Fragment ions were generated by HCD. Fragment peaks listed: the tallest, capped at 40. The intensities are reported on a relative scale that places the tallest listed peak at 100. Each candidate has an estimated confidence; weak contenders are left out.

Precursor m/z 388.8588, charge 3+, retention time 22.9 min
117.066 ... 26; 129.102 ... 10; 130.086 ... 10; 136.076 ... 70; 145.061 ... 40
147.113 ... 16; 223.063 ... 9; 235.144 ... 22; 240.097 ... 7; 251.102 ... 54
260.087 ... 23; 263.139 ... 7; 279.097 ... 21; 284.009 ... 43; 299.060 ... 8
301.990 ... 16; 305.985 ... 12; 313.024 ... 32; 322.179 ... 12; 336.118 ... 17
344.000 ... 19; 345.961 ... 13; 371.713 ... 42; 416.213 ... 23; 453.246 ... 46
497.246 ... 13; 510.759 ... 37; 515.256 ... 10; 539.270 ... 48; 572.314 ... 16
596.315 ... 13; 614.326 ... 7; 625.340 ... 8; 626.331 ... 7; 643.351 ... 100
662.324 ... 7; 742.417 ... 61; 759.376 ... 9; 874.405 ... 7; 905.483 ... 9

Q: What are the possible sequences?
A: SGDYVARPGDK
Confidence: very high, 99%

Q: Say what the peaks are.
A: 117.066 a2, 129.102 y1-H2O, 130.086 y1-NH3, 136.076 imm(Y), 145.061 b2, 147.113 y1, 235.144 internal-YV-CO, 251.102 internal-DY-CO, 260.087 b3, 263.139 internal-YV, 279.097 internal-DY, 322.179 y6 2+, 336.118 internal-GDY, 371.713 y7 2+, 416.213 y4, 453.246 y8 2+, 510.759 y9 2+, 539.270 y10 2+, 572.314 y5, 625.340 y6-H2O, 643.351 y6, 742.417 y7, 905.483 y8

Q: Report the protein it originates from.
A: SAGA-associated factor 29 (SGF29, Q96ES7), residues 151 to 161.

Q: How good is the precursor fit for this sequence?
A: Calc. m/z 388.8596, error -2.2 ppm.

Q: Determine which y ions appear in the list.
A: y1, y4, y5, y6, y7, y8, y9 and y10.

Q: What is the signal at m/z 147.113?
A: m/z 147.113 is y1: the last residue (K), charge 1+.